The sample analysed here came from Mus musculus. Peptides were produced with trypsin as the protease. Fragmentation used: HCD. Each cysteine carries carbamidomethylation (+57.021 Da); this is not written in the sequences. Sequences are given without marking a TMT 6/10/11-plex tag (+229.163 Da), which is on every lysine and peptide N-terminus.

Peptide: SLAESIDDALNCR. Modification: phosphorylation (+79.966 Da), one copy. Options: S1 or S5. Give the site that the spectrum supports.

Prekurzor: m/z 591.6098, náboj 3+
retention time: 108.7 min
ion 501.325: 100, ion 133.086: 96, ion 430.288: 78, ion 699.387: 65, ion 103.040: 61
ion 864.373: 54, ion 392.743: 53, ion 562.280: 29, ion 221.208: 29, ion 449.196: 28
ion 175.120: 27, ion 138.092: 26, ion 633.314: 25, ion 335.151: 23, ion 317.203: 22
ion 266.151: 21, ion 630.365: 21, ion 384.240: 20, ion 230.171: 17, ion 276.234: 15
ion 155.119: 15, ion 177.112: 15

S5 bears the modification, and the peptide is SLAES[+79.9663]IDDALNCR. The ions b1 at 317.203, b2 at 430.288 and b3 at 501.325 fit S5 and not S1.

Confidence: 0.99
Annotated peaks: 175.12 -> y1, 335.15 -> y2, 449.20 -> y3, 562.28 -> y4, 633.31 -> y5, 317.20 -> b1, 430.29 -> b2, 501.33 -> b3, 630.37 -> b4, 699.39 -> b5-H3PO4, 230.17 -> tag ion